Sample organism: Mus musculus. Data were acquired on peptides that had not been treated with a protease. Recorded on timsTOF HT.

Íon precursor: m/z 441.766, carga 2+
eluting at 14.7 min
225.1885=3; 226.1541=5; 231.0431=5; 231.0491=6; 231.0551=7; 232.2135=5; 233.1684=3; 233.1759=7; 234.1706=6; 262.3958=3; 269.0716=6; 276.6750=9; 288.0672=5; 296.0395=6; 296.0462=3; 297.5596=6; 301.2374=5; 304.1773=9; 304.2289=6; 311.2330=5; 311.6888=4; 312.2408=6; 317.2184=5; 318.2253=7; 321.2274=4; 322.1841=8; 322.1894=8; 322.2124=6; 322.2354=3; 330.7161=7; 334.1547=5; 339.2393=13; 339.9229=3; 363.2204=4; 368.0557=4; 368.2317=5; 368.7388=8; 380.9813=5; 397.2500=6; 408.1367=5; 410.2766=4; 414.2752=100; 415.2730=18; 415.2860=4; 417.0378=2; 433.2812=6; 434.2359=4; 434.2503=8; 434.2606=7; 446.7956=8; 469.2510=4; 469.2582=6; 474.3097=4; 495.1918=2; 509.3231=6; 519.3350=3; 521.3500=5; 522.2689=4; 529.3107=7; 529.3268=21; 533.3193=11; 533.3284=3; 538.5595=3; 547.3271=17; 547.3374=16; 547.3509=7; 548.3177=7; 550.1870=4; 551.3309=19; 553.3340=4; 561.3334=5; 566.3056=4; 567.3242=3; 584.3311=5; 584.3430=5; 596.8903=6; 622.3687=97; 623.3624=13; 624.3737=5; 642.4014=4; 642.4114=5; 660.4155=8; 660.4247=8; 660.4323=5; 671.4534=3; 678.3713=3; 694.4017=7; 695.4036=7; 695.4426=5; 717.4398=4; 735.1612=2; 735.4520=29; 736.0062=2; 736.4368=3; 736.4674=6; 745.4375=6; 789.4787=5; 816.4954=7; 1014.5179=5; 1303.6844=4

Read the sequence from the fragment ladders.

The precursor sits at m/z 441.766 with charge 2+, so the neutral mass is 881.517 Da.

Stepping through the y ions from the C-terminus, beginning from water plus a proton (19.018):
y 317.2184: +298.2006 = a gap that this step does not resolve
y 414.2752: +97.0568 = P
y 551.3309: +137.0557 = H
y 622.3687: +71.0378 = A
y 735.4520: +113.0833 = L/I
From the final y ion to the whole peptide (MH+): 147.07 = F

The b ladder begins at 1.007 (a proton) and is read from the N-terminus:
b 469.2582: +468.2509 = a gap that this step does not resolve
b 566.3056: +97.0474 = P
b 694.4017: +128.0961 = K
Delta mass, final b ion to full peptide (MH+ minus water): 170.11 = a gap that could be A + V, or G + L/I

These singly charged ions give only part of the sequence: FLAHPK[170.11 Da]. I and L are not distinguished.

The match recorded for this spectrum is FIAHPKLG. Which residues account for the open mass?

The gap of 170.11 is LG, calculated 170.106.
Total: 881.512 Da calculated, 881.517 Da from the precursor.

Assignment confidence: 99%
What each peak is: a2 233.1684, y6++ 311.6888, y3 317.2184, IAH internal 322.1894, PKL internal 339.2393, y7++ 368.2317, y4-NH3 397.2500, y4 414.2752, AHPK internal 434.2503, b4 469.2582, y5 551.3309, b5 566.3056, y6 622.3687, b6 694.4017, y7 735.4520, b7-H2O 789.4787